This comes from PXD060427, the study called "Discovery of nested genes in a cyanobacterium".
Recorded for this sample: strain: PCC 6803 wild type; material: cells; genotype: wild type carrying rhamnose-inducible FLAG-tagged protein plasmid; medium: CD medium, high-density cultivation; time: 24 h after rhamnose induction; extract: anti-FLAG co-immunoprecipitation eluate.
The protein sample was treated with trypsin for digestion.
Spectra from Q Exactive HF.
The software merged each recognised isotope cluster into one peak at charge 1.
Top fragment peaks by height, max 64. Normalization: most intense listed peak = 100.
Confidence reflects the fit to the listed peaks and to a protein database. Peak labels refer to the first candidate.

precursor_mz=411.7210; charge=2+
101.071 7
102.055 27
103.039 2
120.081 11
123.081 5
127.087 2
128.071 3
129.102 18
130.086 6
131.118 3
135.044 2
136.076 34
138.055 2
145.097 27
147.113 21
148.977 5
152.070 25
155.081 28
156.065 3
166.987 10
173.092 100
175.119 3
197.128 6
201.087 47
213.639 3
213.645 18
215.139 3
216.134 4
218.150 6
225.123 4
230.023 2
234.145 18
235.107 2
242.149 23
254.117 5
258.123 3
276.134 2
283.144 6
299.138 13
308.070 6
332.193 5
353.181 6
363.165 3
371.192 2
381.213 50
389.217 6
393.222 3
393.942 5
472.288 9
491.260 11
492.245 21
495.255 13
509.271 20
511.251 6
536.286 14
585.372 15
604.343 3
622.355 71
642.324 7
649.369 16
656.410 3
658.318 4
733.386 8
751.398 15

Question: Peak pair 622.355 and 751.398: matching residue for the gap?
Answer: The distance between the peaks is 129.043, which fits the residue mass of glutamate (E), 129.043.

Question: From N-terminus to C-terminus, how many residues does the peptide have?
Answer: It has 7 residues.

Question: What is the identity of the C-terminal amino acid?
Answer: Lysine [K].

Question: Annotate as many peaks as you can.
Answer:
* 147.113 = y_1 +K
* 234.145 = y_2 +S
* 381.213 = y_3 +F
* 509.271 = y_4 +Q
* 622.355 = y_5 +I
* 751.398 = y_6 +E
* 201.087 = b_2 +AE
* 129.102 = y_1-H2O
* 130.086 = y_1-NH3
* 216.134 = y_2-H2O
* 491.260 = y_4-H2O
* 492.245 = y_4-NH3
* 604.343 = y_5-H2O
* 733.386 = y_6-H2O
* 658.318 = b_6-H2O
* 173.092 = a_2
* 235.107 = int FS
* 242.149 = int IQ
* 276.134 = int QF
* 353.181 = int EIQ-H2O
* 363.165 = int QFS
* 371.192 = int EIQ
* 389.217 = int IQF
* 101.071 = imm(Q)
* 102.055 = imm(E)
* 120.081 = imm(F)

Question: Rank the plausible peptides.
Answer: AEIQFSK
Estimated confidence: secure

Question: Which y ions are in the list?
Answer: y1, y2, y3, y4, y5 and y6.

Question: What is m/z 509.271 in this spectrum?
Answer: m/z 509.271 represents y_4, namely the last 4 residues (QFSK), charge 1+.

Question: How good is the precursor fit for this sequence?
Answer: Against the calculated m/z of 411.7214, the error is -1.1 ppm.

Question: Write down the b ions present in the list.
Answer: b2.